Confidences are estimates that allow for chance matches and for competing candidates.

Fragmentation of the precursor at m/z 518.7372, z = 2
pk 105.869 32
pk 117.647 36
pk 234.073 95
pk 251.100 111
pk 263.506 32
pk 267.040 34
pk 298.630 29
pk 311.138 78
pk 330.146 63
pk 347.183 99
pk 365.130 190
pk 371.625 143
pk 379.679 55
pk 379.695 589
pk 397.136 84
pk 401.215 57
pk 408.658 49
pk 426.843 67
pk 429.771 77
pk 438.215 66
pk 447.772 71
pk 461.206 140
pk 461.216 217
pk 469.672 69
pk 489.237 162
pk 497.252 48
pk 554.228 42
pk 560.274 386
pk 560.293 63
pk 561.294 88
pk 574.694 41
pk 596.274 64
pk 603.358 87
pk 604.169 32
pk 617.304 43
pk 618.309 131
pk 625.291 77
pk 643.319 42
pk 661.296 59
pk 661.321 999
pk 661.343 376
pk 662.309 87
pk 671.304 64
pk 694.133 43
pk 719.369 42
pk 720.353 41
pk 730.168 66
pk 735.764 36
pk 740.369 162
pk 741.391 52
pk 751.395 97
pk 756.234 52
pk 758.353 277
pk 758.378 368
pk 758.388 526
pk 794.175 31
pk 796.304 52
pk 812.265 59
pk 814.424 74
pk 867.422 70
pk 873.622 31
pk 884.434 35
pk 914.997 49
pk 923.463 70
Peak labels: 251.100: a2, 379.695: y7++, 461.206: y4, 461.216: y8++, 560.274: y5, 643.319: y6-H2O, 661.321: y6, 740.369: y7-H2O, 758.378: y7
Interpretation: DYPTVDGNR (confidence 99%)
Theoretical neutral mass: 1035.4621 Da
Matched intensity: 40%
Order not fixed by the main ion series: D6-R9

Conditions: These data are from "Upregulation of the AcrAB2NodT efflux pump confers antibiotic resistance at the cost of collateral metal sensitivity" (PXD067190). Source species: Caulobacter vibrioides. The sample: material: whole cells (total protein fraction). The digest was prepared with trypsin. The mass spectrometer used for acquisition was timsTOF Pro.